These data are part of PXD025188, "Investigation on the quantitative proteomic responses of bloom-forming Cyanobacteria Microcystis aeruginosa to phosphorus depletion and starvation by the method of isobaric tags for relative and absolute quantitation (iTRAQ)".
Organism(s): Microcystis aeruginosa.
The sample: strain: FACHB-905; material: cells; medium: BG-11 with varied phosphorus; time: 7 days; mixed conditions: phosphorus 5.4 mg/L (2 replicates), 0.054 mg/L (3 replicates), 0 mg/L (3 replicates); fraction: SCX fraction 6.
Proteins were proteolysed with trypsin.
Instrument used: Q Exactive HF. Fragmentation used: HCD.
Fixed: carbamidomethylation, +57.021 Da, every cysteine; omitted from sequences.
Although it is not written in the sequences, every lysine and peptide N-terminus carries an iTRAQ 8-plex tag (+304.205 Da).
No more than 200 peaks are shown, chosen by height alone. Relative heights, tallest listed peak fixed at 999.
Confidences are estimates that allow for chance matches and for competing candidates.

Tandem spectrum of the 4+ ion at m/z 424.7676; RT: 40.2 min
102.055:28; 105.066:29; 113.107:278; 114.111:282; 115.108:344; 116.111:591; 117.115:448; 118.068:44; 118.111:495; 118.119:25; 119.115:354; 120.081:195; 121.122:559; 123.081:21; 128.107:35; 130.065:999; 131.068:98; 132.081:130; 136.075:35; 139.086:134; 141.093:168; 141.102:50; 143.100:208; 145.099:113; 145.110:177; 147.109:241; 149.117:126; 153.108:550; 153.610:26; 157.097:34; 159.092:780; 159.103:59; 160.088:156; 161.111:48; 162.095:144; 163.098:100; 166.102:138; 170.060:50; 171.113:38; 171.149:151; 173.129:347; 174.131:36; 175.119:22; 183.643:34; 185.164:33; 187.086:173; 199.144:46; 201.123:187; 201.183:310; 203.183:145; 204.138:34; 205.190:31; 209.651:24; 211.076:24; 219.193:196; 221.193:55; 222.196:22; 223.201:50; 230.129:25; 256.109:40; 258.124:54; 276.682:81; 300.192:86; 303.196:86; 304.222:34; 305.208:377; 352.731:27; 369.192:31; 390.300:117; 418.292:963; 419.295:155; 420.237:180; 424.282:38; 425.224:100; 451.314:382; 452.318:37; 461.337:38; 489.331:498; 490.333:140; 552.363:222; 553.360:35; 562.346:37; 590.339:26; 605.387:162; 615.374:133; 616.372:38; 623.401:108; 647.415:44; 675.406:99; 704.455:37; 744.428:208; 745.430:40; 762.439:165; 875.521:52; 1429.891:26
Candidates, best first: {"IAWSIVVATK": "99%"}
Modifications: only the fixed ones; Error: -7.7 ppm; Bonds covered: 8 of 9; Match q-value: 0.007; Order taken from the database: none
Fragment ions: 113.107 is reporter, 114.111 is reporter, 115.108 is reporter, 116.111 is reporter, 117.115 is reporter, 118.111 is reporter, 118.119 is reporter, 119.115 is reporter, 121.122 is reporter, 159.092 is imm(W), 276.682 is y(2)++, 303.196 is y(3)-H2O++, 305.208 is intact tag, 352.731 is y(4)-H2O++, 390.300 is a(1), 418.292 is b(1), 419.295 is b(1) isotope, 451.314 is y(1), 452.318 is y(1) isotope, 461.337 is a(2), 489.331 is b(2), 490.333 is b(2) isotope, 552.363 is y(2), 605.387 is y(3)-H2O, 623.401 is y(3), 647.415 is a(3), 675.406 is b(3), 704.455 is y(4)-H2O, 744.428 is b(4)-H2O, 745.430 is b(4)-H2O isotope, 762.439 is b(4), 875.521 is b(5)